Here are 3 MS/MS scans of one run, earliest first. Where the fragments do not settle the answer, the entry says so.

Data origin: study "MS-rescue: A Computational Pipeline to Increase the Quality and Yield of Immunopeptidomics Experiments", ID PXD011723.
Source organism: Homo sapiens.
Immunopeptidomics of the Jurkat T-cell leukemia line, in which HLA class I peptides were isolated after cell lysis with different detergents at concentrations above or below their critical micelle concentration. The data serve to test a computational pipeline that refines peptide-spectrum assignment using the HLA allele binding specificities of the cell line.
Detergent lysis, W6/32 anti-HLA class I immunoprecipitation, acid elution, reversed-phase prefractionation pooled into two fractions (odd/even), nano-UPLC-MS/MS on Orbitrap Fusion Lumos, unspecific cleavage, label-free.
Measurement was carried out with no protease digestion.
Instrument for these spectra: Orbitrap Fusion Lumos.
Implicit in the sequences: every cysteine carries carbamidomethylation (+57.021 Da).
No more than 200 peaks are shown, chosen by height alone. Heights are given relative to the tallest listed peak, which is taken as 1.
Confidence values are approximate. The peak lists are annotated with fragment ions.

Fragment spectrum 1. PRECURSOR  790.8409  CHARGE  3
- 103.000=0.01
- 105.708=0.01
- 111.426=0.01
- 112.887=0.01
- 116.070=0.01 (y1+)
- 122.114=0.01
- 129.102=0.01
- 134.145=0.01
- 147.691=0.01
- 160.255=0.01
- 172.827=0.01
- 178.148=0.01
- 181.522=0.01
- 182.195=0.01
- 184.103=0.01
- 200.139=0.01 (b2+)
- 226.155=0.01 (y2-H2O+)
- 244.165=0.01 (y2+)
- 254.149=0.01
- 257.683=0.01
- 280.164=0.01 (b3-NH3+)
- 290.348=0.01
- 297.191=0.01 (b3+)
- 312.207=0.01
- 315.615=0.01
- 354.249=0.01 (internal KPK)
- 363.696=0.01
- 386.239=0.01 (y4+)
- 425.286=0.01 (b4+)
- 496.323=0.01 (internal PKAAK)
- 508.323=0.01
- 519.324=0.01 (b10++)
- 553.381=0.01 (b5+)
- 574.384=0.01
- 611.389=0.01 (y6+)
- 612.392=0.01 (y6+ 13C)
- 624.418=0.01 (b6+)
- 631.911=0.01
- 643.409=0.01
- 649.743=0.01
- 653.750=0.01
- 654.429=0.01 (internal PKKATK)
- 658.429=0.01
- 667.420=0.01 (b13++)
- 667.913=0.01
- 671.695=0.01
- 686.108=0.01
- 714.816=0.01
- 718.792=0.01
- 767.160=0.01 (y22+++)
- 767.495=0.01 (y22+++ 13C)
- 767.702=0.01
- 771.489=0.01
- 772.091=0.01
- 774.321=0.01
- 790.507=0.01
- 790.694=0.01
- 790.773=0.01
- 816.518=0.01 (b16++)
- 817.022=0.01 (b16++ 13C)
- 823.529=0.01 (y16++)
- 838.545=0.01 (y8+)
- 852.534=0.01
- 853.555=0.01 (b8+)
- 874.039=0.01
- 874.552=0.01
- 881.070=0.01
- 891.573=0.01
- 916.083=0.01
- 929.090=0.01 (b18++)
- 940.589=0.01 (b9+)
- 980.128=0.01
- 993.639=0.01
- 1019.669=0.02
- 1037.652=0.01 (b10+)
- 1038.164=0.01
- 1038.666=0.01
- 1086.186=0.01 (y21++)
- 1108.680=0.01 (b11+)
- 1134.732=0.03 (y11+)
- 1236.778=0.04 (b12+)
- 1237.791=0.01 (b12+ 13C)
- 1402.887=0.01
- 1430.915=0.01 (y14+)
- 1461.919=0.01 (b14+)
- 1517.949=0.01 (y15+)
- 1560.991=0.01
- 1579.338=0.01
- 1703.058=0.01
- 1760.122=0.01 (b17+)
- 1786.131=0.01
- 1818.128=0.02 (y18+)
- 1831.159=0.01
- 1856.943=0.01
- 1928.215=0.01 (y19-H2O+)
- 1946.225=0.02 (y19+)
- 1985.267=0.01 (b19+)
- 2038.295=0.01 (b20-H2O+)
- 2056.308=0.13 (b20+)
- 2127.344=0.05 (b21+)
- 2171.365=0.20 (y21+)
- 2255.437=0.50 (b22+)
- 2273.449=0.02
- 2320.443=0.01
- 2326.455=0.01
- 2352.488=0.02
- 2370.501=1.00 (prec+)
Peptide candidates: {"AKPKKATKSPAKPKAVKPKAAKP": 0.90}
Chemical formula: C109H196N32O26
Calculated monoisotopic mass: 2369.4999 Da
Protein: Histone H1.5 (H1-5, P16401)
Measured neutral mass: 2369.501 Da

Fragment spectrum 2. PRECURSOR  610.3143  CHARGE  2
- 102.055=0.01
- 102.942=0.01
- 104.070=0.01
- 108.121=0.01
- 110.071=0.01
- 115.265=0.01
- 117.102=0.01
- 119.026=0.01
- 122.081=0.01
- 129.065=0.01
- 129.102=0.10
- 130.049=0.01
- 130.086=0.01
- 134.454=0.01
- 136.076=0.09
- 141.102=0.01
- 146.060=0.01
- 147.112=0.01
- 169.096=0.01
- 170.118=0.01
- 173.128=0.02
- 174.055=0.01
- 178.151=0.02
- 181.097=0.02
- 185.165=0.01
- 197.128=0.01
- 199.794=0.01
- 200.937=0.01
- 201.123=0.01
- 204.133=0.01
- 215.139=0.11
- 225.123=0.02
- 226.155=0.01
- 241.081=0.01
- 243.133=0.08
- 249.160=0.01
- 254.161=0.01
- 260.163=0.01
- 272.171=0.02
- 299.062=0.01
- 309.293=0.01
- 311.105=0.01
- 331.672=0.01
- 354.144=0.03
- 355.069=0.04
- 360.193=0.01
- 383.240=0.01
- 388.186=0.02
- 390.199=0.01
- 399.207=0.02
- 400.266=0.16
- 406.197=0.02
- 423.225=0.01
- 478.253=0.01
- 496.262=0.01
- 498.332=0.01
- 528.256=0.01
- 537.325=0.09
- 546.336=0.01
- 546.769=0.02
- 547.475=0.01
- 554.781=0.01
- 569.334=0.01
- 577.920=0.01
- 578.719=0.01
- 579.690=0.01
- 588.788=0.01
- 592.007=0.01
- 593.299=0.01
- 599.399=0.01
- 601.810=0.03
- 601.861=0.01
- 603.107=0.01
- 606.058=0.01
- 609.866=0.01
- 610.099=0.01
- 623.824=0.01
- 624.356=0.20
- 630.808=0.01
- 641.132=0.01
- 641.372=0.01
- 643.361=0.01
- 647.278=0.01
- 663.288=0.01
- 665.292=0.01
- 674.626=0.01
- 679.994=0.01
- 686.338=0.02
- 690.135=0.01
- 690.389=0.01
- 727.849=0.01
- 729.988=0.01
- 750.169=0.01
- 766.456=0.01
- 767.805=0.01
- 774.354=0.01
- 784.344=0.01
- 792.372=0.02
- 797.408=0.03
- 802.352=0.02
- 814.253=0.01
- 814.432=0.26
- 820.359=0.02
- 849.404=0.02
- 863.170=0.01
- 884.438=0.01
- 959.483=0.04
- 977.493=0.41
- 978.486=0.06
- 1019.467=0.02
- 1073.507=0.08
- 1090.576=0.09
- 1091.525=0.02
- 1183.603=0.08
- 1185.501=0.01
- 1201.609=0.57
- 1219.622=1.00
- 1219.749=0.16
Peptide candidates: no reliable match
Measured neutral mass: 1218.614 Da

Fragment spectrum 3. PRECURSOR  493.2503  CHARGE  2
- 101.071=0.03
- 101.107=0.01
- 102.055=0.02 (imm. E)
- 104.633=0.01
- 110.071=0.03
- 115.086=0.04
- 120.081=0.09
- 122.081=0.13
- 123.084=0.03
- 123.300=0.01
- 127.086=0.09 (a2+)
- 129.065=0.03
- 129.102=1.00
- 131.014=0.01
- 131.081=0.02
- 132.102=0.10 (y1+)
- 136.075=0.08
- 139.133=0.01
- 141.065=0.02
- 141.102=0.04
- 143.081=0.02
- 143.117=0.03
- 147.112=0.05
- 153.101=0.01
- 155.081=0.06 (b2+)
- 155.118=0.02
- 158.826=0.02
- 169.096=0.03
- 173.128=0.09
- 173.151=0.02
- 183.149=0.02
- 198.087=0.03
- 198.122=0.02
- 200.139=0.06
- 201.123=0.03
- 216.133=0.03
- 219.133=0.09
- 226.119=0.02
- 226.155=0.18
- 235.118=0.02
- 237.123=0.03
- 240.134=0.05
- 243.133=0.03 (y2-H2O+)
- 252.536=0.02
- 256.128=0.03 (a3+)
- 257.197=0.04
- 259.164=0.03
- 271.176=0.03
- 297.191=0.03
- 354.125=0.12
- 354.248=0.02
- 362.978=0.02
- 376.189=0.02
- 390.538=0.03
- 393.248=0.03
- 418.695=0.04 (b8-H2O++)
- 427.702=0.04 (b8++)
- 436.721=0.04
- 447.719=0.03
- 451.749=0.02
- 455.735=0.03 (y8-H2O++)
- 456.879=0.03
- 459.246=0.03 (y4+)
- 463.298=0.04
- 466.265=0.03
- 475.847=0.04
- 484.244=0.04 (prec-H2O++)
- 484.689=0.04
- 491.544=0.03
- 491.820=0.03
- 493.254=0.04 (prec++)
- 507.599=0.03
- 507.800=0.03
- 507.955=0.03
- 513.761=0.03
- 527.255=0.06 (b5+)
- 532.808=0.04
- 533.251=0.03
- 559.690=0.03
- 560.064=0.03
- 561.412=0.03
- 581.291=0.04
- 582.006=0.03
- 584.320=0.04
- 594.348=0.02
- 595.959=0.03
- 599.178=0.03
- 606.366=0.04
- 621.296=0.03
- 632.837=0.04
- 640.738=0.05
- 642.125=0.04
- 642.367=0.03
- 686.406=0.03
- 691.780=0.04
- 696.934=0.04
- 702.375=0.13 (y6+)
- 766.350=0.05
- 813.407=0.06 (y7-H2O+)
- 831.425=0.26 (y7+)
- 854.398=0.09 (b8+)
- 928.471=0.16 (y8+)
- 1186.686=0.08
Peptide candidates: {"GPESRPTEL": 0.90}
Chemical formula: C41H68N12O16
Calculated monoisotopic mass: 984.4876 Da
Protein: Calcineurin-binding protein cabin-1 (CABIN1, Q9Y6J0)
Measured neutral mass: 984.486 Da